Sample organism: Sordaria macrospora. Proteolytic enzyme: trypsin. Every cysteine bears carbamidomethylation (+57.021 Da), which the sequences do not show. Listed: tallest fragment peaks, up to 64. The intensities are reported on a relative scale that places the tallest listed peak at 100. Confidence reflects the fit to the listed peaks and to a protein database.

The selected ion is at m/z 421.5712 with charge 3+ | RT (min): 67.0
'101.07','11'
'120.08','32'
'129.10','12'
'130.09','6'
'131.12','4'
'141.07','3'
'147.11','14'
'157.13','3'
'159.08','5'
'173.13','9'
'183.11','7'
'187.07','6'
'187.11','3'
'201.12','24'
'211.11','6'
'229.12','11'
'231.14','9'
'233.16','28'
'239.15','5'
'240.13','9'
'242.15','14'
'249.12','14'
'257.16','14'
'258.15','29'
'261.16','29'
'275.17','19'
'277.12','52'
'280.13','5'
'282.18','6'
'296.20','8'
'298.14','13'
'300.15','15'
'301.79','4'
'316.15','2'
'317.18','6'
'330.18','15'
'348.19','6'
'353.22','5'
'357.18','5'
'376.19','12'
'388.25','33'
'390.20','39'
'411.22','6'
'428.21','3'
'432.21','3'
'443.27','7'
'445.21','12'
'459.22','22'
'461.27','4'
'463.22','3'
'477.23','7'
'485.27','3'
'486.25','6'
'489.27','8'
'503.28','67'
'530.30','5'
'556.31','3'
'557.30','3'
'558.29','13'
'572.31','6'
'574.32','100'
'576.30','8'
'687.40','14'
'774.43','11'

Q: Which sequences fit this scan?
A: IFEVSLADLQK 0.99

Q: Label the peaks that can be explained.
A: y5 = 574.32, y4 = 503.28, int(FE) = 277.12, b3 = 390.20, y3 = 388.25, Imm-F = 120.08, y2-NH3 = 258.15, b2 = 261.16, a2 = 233.16, int(SL) = 201.12, y2 = 275.17, int(LAD) = 300.15, int(FE-CO) = 249.12, int(LQ) = 242.15, y1 = 147.11, y6 = 687.40, y2-H2O = 257.16, b5-H2O = 558.29, int(EVS-H2O) = 298.14, int(FEV) = 376.19, y1-H2O = 129.10, Imm-Q = 101.07, y7 = 774.43, int(EV) = 229.12, int(SL-CO) = 173.13, b4 = 489.27, b5 = 576.30, int(SL-H2O) = 183.11, y4-NH3 = 486.25, int(AD) = 187.07, y1-NH3 = 130.09, int(EV-H2O) = 211.11, int(AD-CO) = 159.08, int(DLQ) = 357.18, a4 = 461.27, y5-NH3 = 557.30, int(FEVS) = 463.22, y5-H2O = 556.31, int(VS) = 187.11, int(ADLQ) = 428.21, y4-H2O = 485.27, int(EVS) = 316.15

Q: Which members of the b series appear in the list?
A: b2, b3, b4 and b5.

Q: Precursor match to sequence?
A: The m/z should be 421.5712 in theory, so the error is 0.0 ppm.